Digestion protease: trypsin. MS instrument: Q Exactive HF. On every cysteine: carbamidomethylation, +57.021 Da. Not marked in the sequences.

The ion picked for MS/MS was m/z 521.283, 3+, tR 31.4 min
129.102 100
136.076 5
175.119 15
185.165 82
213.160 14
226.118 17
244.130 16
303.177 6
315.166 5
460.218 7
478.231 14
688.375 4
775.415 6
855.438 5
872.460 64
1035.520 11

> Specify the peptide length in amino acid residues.
14 residues.

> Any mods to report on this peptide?
No, none.

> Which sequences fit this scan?
VLADKYPSATNVQR
Match confidence: 99%
Not ruled out: none

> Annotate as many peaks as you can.
136.076,imm Y
175.119,y1
185.165,a2
213.160,b2
244.130,int. DK
303.177,y2
315.166,int. ADK
478.231,int. ADKY
688.375,y6
775.415,y7
855.438,y8-NH3
872.460,y8
1035.520,y9

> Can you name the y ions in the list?
y1, y2, y6, y7, y8 and y9.

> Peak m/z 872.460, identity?
Assignment for m/z 872.460: y8, i.e. the last 8 residues (PSATNVQR), charge 1+.

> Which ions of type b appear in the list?
b2.